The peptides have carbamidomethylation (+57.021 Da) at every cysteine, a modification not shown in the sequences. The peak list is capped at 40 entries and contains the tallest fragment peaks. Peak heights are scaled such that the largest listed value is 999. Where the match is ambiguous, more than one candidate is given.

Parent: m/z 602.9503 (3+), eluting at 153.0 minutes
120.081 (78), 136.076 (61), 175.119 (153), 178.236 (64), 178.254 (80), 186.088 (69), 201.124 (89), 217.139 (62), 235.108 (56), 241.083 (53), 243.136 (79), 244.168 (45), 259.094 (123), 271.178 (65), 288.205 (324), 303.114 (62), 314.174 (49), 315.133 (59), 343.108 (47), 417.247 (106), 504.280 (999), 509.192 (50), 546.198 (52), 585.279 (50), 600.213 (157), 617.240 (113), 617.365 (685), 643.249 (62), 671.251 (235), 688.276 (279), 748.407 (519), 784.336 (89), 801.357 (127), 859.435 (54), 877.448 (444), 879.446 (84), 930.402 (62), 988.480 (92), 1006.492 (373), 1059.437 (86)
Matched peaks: 175.119 (y1 +R) | 288.205 (y2 +L) | 417.247 (y3 +E) | 504.280 (y4 +S) | 617.365 (y5 +I) | 748.407 (y6 +M) | 877.448 (y7 +E) | 1006.492 (y8 +E) | 186.088 (b2 +AN) | 315.133 (b3 +E) | 546.198 (b5 +CA) | 617.240 (b6 +A) | 688.276 (b7 +A) | 801.357 (b8 +I) | 930.402 (b9 +E) | 1059.437 (b10 +E) | 271.178 (y2-NH3) | 859.435 (y7-H2O) | 988.480 (y8-H2O) | 600.213 (b6-NH3) | 671.251 (b7-NH3) | 784.336 (b8-NH3) | 201.124 (int. IS) | 241.083 (int. EE-H2O) | 243.136 (int. IE) | 259.094 (int. EE) | 303.114 (int. CAA) | 314.174 (int. AIE)
Best match: ANECAAAIEEMISELR
ID confidence: 0.99
Formula: C73H123N21O28S2; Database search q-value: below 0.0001; Protein: K Homology domain-containing protein (vgln-1, Q17832); Location: 1060-1075

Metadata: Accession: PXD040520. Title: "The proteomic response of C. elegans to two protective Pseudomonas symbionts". The origin of the sample is Caenorhabditis elegans. Sample details: material: whole body; genotype: wild type; treatment: Pseudomonas lurida MYb11; time: 12 h post L4 (young adult); medium: peptone-free medium plates. The peptides come from proteins digested with trypsin. Peptides were fragmented with HCD and the spectra were recorded on Orbitrap Fusion Lumos.